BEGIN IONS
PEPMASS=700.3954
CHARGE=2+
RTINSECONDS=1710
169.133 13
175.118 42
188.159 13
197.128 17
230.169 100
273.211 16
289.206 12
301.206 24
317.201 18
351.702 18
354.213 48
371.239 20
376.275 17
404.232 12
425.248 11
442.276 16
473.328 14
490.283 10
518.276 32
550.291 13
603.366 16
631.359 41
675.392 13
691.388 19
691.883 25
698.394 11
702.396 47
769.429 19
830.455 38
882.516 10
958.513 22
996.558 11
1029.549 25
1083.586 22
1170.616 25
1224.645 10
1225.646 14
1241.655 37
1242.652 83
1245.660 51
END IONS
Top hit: [TMT6plex]-SSNLAQQAPVR
ID confidence: 99%
Calculated monoisotopic mass: 1398.7782 Da
Intensity explained: 65%
Bond coverage: 9 of 10
Fragment matches: intact tag at 230.169; y(3)-17 at 354.213; b(5) at 702.396; y(1) at 175.118; b(4) at 631.359; b(6) at 830.455; b(3) at 518.276; prec-17^2 at 691.883; b(8) at 1029.549; b(7) at 958.513; y(10) at 1083.586; y(3) at 371.239; y(7) at 769.429; prec-18^2 at 691.388; b(1) at 317.201; int. PV at 197.128; y(4) at 442.276; a(4) at 603.366; int. PV-28 at 169.133; a(1) at 289.206; b(2) at 404.232; y(9) at 996.558; y(4)-17 at 425.248; y(6) at 698.394; a(3) at 490.283; y(8) at 882.516

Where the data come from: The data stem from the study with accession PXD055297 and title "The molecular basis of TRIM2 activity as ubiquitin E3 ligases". Species listed for the study: Homo sapiens and Mus musculus. Sample conditions: method: TMT isobaric labelling, high pH reversed-phase fractionation, nanoLC-MS/MS DDA; fraction: fraction 7. Peptides were produced with trypsin as the protease. Peptide fragmentation: HCD.